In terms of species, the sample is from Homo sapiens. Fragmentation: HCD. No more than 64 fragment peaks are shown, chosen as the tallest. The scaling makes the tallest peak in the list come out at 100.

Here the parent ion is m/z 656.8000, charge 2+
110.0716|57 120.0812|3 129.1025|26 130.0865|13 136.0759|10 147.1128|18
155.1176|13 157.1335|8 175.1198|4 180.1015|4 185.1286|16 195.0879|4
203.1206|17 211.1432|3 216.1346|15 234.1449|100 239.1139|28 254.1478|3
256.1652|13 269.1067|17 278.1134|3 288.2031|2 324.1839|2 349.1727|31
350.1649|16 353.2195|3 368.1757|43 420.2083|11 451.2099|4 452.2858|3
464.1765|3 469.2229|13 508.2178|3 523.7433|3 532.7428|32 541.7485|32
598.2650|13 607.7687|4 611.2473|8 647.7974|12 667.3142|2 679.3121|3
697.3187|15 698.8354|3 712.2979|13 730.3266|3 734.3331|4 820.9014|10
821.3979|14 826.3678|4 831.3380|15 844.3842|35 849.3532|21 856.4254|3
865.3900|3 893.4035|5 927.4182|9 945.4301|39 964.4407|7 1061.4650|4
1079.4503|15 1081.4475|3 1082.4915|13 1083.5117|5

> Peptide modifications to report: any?
Yes, the peptide is modified: deamidation on N10.

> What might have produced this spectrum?
VMHTFGGYAN(+0.98)SK (0.99)

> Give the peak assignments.
  147.1128 y1 +K
  234.1449 y2 +S
  349.1727 y3 +N(+0.98)
  420.2083 y4 +A
  697.3187 y7 +GGY
  844.3842 y8 +F
  945.4301 y9 +T
  1082.4915 y10 +H
  541.7485 y10^2+
  368.1757 b3 +VMH
  469.2229 b4 +T
  730.3266 b7 +FGG
  893.4035 b8 +Y
  964.4407 b9 +A
  1079.4503 b10 +N(+0.98)
  129.1025 y1-H2O
  130.0865 y1-NH3
  216.1346 y2-H2O
  679.3121 y7-H2O
  826.3678 y8-H2O
  927.4182 y9-H2O
  532.7428 y10-H2O^2+
  598.2650 y11-H2O^2+
  350.1649 b3-H2O
  451.2099 b4-H2O
  203.1206 a2
  647.7974 precursor-H2O^2+
  239.1139 internal HT
  269.1067 internal MH
  278.1134 internal GGY
  110.0716 imm. H
  120.0812 imm. F
  136.0759 imm. Y

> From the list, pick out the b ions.
b3, b4, b7, b8, b9 and b10.

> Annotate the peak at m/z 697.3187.
The ion observed at m/z 697.3187 is y7. It represents the last 7 residues (GGYANSK), charge 1+.

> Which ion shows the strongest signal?
m/z 234.1449 = y2; the last 2 residues (SK), charge 1+.